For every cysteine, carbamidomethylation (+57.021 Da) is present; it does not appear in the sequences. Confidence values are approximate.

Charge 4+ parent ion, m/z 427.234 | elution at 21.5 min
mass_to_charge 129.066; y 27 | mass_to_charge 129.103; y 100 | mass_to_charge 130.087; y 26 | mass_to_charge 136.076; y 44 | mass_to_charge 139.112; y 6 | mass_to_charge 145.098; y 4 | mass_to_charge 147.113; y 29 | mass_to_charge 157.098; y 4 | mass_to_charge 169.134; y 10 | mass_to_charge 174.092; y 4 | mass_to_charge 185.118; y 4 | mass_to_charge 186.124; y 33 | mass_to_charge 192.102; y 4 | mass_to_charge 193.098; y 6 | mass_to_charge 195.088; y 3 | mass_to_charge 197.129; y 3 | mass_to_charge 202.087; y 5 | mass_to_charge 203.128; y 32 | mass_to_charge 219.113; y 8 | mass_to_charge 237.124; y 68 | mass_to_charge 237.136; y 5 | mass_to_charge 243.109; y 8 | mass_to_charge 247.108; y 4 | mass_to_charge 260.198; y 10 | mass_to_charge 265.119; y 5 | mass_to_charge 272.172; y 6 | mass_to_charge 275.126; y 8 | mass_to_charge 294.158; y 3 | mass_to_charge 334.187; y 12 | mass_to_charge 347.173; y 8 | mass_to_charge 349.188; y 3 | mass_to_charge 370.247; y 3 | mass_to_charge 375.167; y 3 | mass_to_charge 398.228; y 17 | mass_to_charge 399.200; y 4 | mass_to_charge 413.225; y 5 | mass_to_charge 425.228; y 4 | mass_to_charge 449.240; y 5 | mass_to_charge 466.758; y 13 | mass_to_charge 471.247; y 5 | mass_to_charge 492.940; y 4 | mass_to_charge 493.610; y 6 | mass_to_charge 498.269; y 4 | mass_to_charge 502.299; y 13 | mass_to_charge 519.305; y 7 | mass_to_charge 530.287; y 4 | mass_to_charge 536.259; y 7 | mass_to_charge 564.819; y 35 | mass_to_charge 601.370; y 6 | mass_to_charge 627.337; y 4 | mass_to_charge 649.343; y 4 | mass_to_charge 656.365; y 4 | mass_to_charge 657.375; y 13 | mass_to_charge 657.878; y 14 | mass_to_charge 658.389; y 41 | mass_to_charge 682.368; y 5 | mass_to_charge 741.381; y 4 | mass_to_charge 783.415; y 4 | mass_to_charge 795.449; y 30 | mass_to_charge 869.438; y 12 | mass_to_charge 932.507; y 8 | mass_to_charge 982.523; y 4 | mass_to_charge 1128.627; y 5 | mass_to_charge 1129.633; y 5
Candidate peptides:
#1 GATYGKPVHHGVNQIK (0.99)
Elemental formula: C76H120N24O21
Calculated mass: 1704.9060 Da
Bond coverage: 11 of 15
Stretches of unproven order: G1-A2, G5-K6, P7-V8, N13-Q14
Interpreted peaks: b2 129.066 | y1-H2O 129.103 | y1-NH3 130.087 | imm Y 136.076 | y1 147.113 | internal GV 157.098 | internal PV-CO 169.134 | internal GK 186.124 | internal HG 195.088 | internal PV 197.129 | internal TY-CO 237.124 | internal VH 237.136 | internal NQ 243.109 | internal TY-H2O 247.108 | y2 260.198 | internal TY 265.119 | internal HH 275.126 | internal HGV 294.158 | internal PVH 334.187 | internal YGK 349.188 | y3-H2O 370.247 | b4-H2O 375.167 | y7++ 398.228 | internal GVNQ 399.200 | y8++ 466.758 | internal PVHH 471.247 | y13+++ 492.940 | y4 502.299 | y10++ 564.819 | y5 601.370 | internal PVHHGV 627.337 | y12++ 657.375 | y12++ 13C 657.878 | y6 658.389 | y7 795.449 | y8 932.507 | y10 1128.627 | y10 13C 1129.633

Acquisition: Origin (species): Dicentrarchus labrax. Enzyme used for proteolysis: trypsin. Recorded on Q Exactive.